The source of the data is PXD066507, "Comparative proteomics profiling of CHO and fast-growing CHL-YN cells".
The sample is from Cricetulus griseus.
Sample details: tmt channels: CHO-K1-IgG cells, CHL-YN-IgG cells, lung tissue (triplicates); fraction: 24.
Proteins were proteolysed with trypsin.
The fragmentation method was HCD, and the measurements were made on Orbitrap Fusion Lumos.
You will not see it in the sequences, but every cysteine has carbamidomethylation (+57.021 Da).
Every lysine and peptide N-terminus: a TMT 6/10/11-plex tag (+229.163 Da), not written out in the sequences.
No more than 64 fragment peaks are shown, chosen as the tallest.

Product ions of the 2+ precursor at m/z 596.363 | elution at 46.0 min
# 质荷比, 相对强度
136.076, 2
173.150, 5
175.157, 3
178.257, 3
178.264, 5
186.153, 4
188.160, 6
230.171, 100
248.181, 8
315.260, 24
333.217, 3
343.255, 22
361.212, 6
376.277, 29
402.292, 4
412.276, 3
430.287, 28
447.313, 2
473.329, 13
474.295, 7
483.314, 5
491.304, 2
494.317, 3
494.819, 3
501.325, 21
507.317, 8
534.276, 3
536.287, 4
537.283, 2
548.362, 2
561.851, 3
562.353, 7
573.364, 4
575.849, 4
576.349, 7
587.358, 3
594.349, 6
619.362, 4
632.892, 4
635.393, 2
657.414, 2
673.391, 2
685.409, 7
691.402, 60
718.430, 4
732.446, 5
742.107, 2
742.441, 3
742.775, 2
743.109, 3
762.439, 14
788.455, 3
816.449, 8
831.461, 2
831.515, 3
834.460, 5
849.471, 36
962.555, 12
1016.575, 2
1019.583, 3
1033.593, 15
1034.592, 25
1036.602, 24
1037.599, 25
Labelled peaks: tag ion at 230.171, a1 at 315.260, b1 at 343.255, y1 at 376.277, a2 at 402.292, b2-H2O at 412.276, b2 at 430.287, a3 at 473.329, b3-H2O at 483.314, b3 at 501.325, y2 at 507.317, p-H2O++ at 587.358, y3 at 594.349, a5 at 657.414, y4-H2O at 673.391, b5 at 685.409, y4 at 691.402, y5 at 762.439, a6 at 788.455, b6 at 816.449, y6-H2O at 831.461, y6 at 849.471
Rank 1: ISAPSMK, confident, 99%
Observed mass: 1190.711 Da
Stretches of unproven order: none